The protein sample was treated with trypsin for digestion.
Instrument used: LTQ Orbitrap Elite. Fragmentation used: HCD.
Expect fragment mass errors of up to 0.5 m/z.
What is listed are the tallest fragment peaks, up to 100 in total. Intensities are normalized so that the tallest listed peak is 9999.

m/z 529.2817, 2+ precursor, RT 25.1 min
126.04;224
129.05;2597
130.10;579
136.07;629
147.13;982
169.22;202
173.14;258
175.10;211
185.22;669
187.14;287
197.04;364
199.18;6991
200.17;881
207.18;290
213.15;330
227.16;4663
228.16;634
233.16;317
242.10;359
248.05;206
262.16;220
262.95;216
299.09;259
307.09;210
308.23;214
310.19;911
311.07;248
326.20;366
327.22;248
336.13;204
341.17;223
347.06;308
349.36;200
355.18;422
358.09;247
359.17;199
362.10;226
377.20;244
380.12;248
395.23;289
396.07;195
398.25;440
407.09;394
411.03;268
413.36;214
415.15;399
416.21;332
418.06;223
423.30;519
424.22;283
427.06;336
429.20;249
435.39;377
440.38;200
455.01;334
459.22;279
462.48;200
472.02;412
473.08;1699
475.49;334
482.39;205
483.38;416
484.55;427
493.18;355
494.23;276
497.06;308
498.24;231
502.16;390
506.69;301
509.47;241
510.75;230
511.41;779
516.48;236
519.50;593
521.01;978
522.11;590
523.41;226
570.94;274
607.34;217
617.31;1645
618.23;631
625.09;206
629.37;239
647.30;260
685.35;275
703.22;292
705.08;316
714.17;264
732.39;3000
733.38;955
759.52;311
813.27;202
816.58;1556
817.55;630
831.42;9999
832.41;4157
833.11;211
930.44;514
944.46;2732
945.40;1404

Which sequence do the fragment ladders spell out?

The precursor ion at m/z 529.2817 carries charge 2+, so its neutral mass is 1056.549 Da.

y ladder from the C-terminus, baseline water + proton = 19.018:
y1 147.13: +128.11 = K/Q
y2 310.19: +163.06 = Y
y ion 617.31: +307.12 = a stretch of undetermined residues
y ion 732.39: +115.08 = D
y ion 831.42: +99.03 = V
y ion 944.46: +113.04 = L/I
From the last y ion to the intact peptide (MH+): 113.10 = L/I

b series (read from the N-terminus; start 1.007, a proton):
b2 227.16: +226.15 = possibly E + P, or L/I + L/I
b3 326.20: +99.04 = V

That gives LLVD<307.12>Y(K/Q); these steps do not settle the rest. Mass does not tell L from I, so L stands for either.

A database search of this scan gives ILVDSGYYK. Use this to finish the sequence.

SGY weighs 307.117, for the gap of 307.12.
The whole peptide comes to 1056.549 Da, against 1056.549 measured.

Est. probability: 0.99
Ions assigned: 129.05 = y1-H2O, 136.07 = immonium Y, 147.13 = y1, 199.18 = a2, 227.16 = b2, 308.23 = b3-H2O, 310.19 = y2, 326.20 = b3, 423.30 = b4-H2O, 473.08 = y8²⁺ or y3, 617.31 = y5, 618.23 = y5 iso1, 732.39 = y6, 733.38 = y6 iso1, 831.42 = y7, 832.41 = y7 iso1, 944.46 = y8, 945.40 = y8 iso1